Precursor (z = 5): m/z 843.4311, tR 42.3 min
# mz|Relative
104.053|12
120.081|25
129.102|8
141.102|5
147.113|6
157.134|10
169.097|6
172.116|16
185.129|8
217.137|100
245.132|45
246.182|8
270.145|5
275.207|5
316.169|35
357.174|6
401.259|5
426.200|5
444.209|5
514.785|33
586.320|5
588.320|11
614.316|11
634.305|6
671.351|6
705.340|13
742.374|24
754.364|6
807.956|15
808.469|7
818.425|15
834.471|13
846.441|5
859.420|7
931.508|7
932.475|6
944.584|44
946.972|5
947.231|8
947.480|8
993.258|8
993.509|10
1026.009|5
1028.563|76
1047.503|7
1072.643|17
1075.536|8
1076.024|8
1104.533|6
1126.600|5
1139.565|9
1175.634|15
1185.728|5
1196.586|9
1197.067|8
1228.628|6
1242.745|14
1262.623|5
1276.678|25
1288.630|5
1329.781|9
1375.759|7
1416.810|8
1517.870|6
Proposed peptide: MIALSVDGAASHNEWIKDINEVQNTTVTFPIIADEDKK, probability 90%
Molecular formula: C185H294N48O62S
Monoisotopic mass: 4212.1049 Da
From protein: Peroxidase (Celly_1157, F0RFN7)
Measured neutral mass: 4212.119 Da
Interpreted peaks:
mz,ion
104.053,Imm-M
120.081,Imm-F
129.102,y1-H2O
147.113,y1
157.134,internal IA-CO
185.129,internal IA
217.137,a2
245.132,b2
275.207,y2
316.169,b3
357.174,internal INE
514.785,y9 2+
588.320,y10 2+
634.305,y5
705.340,y6
818.425,y7
846.441,y15 2+
931.508,y8
1028.563,y9
1175.634,y10
1276.678,y11
1375.759,y12

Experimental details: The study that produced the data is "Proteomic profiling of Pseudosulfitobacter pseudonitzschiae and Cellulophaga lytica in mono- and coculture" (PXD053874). Species listed for the study: Cellulophaga lytica and Pseudosulfitobacter pseudonitzschiae. Recorded for this sample: material: cells from agar colonies; medium: RMAR agar (1.2% agar). The sample was digested using trypsin. How were the spectra acquired? On Orbitrap Exploris 480, using HCD.